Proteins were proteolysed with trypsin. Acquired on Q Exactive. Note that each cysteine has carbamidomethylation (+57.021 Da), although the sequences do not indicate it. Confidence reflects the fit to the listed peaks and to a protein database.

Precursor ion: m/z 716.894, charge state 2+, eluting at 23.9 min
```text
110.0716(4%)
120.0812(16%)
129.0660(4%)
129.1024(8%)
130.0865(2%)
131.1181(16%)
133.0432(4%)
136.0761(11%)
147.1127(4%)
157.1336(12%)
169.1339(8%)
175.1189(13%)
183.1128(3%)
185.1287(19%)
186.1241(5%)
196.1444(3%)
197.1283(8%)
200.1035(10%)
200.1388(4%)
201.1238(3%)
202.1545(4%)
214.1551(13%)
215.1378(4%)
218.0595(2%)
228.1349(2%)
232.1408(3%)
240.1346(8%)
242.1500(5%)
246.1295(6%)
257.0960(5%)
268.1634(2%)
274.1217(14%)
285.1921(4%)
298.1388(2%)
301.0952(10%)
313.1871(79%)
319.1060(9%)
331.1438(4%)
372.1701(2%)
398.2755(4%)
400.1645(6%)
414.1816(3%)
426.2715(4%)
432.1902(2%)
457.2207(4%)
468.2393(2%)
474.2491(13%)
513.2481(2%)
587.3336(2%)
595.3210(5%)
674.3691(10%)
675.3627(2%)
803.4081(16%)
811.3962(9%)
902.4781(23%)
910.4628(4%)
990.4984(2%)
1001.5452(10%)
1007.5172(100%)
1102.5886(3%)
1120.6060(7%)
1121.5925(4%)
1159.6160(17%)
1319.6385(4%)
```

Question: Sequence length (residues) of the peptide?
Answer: Number of residues: 13.

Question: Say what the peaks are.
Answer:
y1	175.1189
y2	232.1408
y5	595.3210
y7	811.3962
y8	910.4628
y9	1007.5172
y10	1120.6060
b2	185.1287
b3	313.1871
b4	426.2715
y9-17	990.4984
y10-18	1102.5886
a2	157.1336
a3	285.1921
a4	398.2755
int PV-28	169.1339
int PV	197.1283
int AQ	200.1035
int QI-28	214.1551
int QI	242.1500
imm Y	136.0761

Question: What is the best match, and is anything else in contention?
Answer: IAQIPVSESYLGR
ID confidence: confident
Another precursor seems to contribute: ICGTVVESLPMAR, 2+, precursor 716.87. Ions: b2 274.1217, b3 331.1438, b4 432.1902, y4 474.2491, y5 587.3336, y6 674.3691, y7 803.4081, y8 902.4781, y9 1001.5452, y11 1159.6160, y12 1319.6385